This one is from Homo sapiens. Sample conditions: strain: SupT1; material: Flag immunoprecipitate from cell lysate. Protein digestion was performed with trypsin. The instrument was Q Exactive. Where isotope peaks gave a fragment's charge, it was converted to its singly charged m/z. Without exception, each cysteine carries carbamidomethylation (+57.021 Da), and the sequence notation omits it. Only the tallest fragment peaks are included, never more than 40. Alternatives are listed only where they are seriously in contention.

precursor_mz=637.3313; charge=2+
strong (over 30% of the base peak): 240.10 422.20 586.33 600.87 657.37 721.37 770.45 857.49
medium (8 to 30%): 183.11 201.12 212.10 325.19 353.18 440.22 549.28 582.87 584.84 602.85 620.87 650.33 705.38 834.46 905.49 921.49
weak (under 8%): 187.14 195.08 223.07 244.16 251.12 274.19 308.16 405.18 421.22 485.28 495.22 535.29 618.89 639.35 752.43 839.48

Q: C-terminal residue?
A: Arginine, written R.

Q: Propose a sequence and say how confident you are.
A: (-17.03)-QQISLATQM(+15.99)VR
How sure: very strong, 99%

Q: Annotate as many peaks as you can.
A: y(6)-CH4SO (657.37), b(4)-H2O (422.20), b(2) (240.10), y(8)-CH4SO (857.49), y(5)-CH4SO (586.33), y(6) (721.37), y(7)-CH4SO (770.45), y(5) (650.33), b(3) (353.18), b(4) (440.22), a(2) (212.10), a(3) (325.19), y(7) (834.46), y(8) (921.49), y(4) (549.28), b(5)-H2O (535.29), y(4)-CH4SO (485.28), y(2) (274.19), y(3) (421.22), b(2)-NH3 (223.07)

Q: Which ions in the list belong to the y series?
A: y2, y3, y4, y5, y6, y7 and y8.

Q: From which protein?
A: T-complex protein 1 subunit epsilon (CCT5, P48643), residues 515 to 525.

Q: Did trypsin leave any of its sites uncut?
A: Count: 0.